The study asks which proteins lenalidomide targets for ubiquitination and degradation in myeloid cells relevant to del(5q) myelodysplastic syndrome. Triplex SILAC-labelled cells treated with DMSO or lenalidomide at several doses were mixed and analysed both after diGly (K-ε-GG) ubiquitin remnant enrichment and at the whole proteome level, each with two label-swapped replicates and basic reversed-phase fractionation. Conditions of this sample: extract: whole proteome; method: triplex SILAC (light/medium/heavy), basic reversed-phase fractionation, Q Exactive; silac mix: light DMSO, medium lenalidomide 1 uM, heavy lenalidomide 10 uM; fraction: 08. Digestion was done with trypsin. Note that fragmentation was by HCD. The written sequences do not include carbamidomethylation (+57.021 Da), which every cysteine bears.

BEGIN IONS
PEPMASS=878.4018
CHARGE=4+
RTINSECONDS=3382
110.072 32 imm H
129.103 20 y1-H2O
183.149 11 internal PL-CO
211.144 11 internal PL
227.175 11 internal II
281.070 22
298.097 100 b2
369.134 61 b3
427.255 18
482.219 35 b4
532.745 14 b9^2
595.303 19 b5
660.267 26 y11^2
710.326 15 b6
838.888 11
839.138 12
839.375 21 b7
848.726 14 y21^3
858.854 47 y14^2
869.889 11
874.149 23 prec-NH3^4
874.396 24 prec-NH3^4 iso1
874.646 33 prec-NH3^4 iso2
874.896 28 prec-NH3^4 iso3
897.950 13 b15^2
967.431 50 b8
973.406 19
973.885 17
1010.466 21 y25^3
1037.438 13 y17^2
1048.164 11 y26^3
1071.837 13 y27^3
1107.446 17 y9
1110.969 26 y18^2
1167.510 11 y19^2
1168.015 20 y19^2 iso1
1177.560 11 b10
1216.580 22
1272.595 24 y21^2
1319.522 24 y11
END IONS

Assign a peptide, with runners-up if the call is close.
CHAIIDEQPLIFKNDPYHPDHFNCANCGK (confidence 0.99)

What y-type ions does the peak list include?
y9, y11, y14, y17, y18, y19, y21, y25, y26 and y27.

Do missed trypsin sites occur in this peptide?
1 missed, following K13.